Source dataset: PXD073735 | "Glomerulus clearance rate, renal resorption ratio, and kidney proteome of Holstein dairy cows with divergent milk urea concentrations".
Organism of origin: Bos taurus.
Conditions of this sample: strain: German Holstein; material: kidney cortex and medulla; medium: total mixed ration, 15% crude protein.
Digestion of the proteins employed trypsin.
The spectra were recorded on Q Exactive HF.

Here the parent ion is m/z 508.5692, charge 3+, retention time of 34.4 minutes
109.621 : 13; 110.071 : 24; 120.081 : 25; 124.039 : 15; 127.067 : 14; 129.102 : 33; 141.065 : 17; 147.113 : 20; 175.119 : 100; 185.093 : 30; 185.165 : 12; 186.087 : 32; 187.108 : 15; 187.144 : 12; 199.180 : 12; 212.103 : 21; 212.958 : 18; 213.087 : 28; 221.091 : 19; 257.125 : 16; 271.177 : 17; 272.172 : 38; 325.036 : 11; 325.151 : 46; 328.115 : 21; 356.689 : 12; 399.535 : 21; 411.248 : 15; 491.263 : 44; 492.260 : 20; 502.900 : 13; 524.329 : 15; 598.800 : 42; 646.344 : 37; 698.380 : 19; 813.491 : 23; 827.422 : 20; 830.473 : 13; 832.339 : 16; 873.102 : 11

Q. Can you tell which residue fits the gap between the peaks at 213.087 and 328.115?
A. The gap is 115.028, which matches aspartate (D), residue mass 115.027.

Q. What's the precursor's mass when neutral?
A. First m/z − 1.00728, then × 3: 1522.686 Da.

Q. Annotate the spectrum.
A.
y1: 175.12
y10++: 598.80
a2: 185.09
b2: 213.09
H immonium: 110.07
y10+++: 399.54
b3: 328.12
y6: 827.42
y5: 698.38
y4: 524.33
y3: 411.25

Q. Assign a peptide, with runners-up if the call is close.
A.
1. DPDPNSAEC(pam)LHVR (99%)